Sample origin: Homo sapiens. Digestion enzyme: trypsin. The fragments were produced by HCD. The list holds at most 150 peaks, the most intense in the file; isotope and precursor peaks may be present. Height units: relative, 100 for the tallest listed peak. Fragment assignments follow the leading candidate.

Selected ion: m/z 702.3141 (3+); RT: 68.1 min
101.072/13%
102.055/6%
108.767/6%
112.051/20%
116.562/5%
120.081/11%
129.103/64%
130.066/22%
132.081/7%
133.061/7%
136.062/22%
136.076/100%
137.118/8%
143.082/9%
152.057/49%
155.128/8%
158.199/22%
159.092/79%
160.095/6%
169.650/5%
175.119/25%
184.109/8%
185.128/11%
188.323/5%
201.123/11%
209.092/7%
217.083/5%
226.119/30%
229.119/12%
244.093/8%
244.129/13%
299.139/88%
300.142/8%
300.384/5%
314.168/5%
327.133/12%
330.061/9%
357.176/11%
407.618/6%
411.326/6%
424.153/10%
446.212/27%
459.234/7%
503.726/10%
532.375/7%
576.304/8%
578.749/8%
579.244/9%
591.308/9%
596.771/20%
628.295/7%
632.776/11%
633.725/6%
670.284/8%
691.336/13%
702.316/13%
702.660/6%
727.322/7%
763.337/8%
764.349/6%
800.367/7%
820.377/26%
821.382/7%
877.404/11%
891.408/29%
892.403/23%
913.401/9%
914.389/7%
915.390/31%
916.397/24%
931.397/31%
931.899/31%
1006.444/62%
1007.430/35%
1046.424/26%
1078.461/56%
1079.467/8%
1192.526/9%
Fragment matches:
  101.072 Q immonium
  102.055 E immonium
  159.092 W immonium
  160.095 W immonium isotope
  175.119 y(1)
  226.119 b(2)-18
  244.129 b(2)
  446.212 y(8)(2+)
  503.726 y(9)(2+)
  576.304 y(5)
  596.771 y(10)(2+)
  670.284 int(PEEQW)
  691.336 y(6)
  702.316 precursor(3+)
  727.322 b(6)
  820.377 y(7)
  821.382 y(7) isotope
  891.408 y(8)
  913.401 b(7)
  931.397 y(15)(2+)
  931.899 y(15)(2+) isotope
  1006.444 y(9)
  1192.526 y(10)
Shortlist: {"DKPEEQWWN[+0.9840]AEDSEGKR": 0.99}
PTMs: deamidation on N9
Theoretical neutral mass: 2103.9134 Da
Explained intensity: 35%
Cleavages seen: 9 of 16
Protein's organism: Homo sapiens
Neutral mass: 2103.920 Da